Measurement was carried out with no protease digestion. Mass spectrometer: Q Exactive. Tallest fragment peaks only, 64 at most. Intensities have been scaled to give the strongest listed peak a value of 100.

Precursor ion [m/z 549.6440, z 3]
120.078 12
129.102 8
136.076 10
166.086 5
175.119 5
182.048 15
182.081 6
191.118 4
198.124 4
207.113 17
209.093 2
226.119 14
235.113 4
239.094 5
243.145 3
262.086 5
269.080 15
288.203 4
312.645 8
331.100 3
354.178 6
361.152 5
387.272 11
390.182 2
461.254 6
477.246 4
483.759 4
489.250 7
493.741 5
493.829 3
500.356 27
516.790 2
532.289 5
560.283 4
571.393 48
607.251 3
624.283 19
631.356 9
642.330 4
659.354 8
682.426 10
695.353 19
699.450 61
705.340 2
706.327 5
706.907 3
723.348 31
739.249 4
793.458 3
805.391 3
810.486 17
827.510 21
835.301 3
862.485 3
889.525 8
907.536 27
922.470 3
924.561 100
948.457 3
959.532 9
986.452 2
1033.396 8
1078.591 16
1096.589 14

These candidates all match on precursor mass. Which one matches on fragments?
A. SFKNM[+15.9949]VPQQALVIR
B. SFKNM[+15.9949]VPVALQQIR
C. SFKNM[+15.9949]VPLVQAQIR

Candidate A, SFKNM[+15.9949]VPQQALVIR. Match counts for b and y ions: 14 for A, 9 for B and 10 for C.

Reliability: very high, 99%
Annotation: 175.119 = y1; 198.124 = internal PQ-CO; 207.113 = a2; 226.119 = internal PQ; 243.145 = internal KN; 262.086 = internal NM[+15.9949]; 288.203 = y2; 312.645 = b5++; 354.178 = internal PQQ; 361.152 = internal NM[+15.9949]V; 387.272 = y3; 390.182 = internal KNM[+15.9949]; 477.246 = b4; 489.250 = internal KNM[+15.9949]V; 500.356 = y4; 560.283 = b5-CH4SO; 571.393 = y5; 607.251 = b5-NH3; 624.283 = b5; 659.354 = b6-CH4SO; 682.426 = y6-NH3; 695.353 = a6; 699.450 = y6; 705.340 = b6-H2O; 706.327 = b6-NH3; 706.907 = y12++; 723.348 = b6; 810.486 = y7-NH3; 827.510 = y7; 907.536 = y8-NH3; 924.561 = y8; 948.457 = b8